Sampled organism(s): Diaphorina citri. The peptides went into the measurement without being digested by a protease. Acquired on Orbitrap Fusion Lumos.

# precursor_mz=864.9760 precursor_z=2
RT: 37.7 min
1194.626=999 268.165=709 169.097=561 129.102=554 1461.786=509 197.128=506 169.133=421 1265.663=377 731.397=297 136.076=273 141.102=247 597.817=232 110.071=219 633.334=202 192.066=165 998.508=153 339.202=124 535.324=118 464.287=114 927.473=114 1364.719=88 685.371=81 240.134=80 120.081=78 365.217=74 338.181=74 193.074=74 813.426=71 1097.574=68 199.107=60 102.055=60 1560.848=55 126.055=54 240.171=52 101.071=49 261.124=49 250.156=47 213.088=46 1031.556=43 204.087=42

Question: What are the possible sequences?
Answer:
* APVPVAPVANQAYIRY: 99%

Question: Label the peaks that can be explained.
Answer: 101.071: imm Q, 136.076: imm Y, 141.102: a2, 169.097: b2, 169.133: int(PV-28), 197.128: int(PV), 240.171: a3, 250.156: b3-18, 268.165: b3, 338.181: y2, 339.202: int(APVA), 365.217: b4, 464.287: b5, 535.324: b6, 597.817: y10^2, 633.334: y11^2, 685.371: y5, 731.397: y13^2, 813.426: y6, 927.473: y7, 998.508: y8, 1097.574: y9, 1194.626: y10, 1265.663: y11, 1461.786: y13, 1560.848: y14